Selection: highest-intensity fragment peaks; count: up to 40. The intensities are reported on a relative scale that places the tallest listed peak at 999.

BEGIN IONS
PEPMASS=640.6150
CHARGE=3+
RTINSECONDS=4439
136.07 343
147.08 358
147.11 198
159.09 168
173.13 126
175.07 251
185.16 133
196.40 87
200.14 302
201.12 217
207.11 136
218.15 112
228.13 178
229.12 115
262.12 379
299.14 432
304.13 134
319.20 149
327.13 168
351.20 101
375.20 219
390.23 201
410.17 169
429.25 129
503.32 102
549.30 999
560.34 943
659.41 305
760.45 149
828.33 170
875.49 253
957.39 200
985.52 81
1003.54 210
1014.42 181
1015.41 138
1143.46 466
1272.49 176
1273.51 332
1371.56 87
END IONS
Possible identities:
1) SSFNLVEWC[Glutathione]PTGFK 90%
Mods: glutathionylation on C9; Elemental formula: C85H122N20O27S2; Intensity explained: 30%; Backbone bonds with an ion: 6 of 13; Protein match: Tubulin alpha chain (SMACR_04628, A0A8S9A4Y9); Protein positions: 340-353
Peak identities:
- 147.11: y(1)
- 351.20: y(3)
- 549.30: y(5)
- 1143.46: y(7)
- 1272.49: y(8)
- 175.07: b(2)
- 304.13: b(3)-H2O
- 147.08: a(2)
- 159.09: imm W

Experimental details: Sample origin: Sordaria macrospora. The sample: strain: R19027 (wild type); genotype: wild type; genome: PRJNA391581; material: mycelium; time: 7 days; medium: BMM liquid medium; method: trypsin digestion, pH 8. Protease for the digest: trypsin.